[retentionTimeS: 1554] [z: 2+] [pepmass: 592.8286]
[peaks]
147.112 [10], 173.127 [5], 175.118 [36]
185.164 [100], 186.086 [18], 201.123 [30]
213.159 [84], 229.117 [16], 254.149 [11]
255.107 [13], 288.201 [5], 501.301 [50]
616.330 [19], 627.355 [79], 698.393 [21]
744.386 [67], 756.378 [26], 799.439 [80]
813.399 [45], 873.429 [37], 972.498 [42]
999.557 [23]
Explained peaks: [(147.112, "y1"), (501.301, "y5"), (616.330, "y6"), (744.386, "y8"), (873.429, "y9"), (972.498, "y10"), (213.159, "b2"), (185.164, "a2"), (173.127, "int(VT-CO)"), (201.123, "int(VT)"), (229.117, "int(VE)"), (254.149, "int(GPV)")]
Top hit: LVVEGAN[Deamidated]GPVTK
ID confidence: confident, 98%
Also possible: none in contention
Chemical formula: C52H89N13O18 | Error: -1.9 ppm | Intensity explained: 58% | Bonds covered: 6 of 11 | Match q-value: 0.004 | Precursor neutral mass: 1183.643 Da | Order not shown by the fragments: L1-V2, G5-A6, G8-T11

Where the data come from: The proteins were cleaved with trypsin. Acquired on Q Exactive HF.